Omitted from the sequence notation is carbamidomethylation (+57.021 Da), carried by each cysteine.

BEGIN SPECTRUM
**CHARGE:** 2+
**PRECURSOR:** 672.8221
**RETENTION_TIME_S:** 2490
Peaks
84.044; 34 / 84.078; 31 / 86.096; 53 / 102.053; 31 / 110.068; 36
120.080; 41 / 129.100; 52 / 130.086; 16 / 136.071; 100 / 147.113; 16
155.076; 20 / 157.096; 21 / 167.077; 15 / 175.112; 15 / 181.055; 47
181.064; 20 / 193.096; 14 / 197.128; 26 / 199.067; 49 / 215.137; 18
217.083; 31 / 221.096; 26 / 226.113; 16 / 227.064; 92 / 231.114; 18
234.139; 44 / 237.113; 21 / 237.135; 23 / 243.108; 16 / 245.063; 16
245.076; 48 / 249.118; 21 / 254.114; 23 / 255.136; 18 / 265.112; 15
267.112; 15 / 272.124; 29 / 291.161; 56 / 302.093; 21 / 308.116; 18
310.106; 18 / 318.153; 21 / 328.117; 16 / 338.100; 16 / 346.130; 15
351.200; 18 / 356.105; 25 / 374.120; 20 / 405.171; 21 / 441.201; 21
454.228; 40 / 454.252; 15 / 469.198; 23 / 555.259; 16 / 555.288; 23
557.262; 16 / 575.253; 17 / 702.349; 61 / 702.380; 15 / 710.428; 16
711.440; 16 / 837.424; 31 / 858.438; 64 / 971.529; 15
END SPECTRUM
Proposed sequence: EDELGVFTYGSK (99%)
Modified residues: none
Matched intensity: 50%
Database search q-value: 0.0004
Neutral mass: 1343.630 Da
Residues the ladder does not order: E1-D2, G5-V6
Fragment assignments: y(1) (147.113), y(2) (234.139), y(3) (291.161), y(4) (454.228), y(5) (555.288), y(6) (702.349), y(8) (858.438), y(9) (971.529), b(2) (245.076), b(3) (374.120), y(1)-H2O (129.100), y(1)-NH3 (130.086), b(2)-H2O (227.064), b(3)-H2O (356.105), b(4)-H2O (469.198), a(1) (102.053), a(2) (217.083), a(3) (346.130), int. GV (157.096), int. YG-CO (193.096), int. YG (221.096), Imm-E-H2O (84.044), Imm-K-NH3 (84.078), Imm-L/I (86.096), Imm-F (120.080)

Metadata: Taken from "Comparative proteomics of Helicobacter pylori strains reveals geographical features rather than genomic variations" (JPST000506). The sample: organism: Helicobacter pylori. Proteins were subjected to digestion with trypsin.